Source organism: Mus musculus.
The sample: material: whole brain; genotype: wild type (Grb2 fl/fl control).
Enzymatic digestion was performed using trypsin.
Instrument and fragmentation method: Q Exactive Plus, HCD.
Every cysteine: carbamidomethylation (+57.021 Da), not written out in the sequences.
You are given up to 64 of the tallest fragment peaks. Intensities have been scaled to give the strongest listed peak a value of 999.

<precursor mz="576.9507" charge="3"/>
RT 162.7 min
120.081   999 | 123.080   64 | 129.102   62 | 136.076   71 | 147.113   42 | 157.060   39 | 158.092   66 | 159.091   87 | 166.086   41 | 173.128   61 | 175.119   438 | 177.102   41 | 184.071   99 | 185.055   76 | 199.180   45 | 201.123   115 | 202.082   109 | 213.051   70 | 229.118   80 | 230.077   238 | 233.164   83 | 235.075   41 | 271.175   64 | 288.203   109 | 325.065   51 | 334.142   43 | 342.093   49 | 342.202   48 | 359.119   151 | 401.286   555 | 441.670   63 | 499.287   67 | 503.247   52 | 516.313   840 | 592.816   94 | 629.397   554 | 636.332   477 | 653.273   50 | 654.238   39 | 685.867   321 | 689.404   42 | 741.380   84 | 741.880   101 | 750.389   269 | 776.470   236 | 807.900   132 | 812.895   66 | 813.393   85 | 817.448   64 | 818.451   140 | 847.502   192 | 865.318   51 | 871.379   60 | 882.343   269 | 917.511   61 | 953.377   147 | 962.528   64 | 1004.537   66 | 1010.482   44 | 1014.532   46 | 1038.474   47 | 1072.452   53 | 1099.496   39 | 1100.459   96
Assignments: none made
ID: unknown
Neutral mass: 1727.830 Da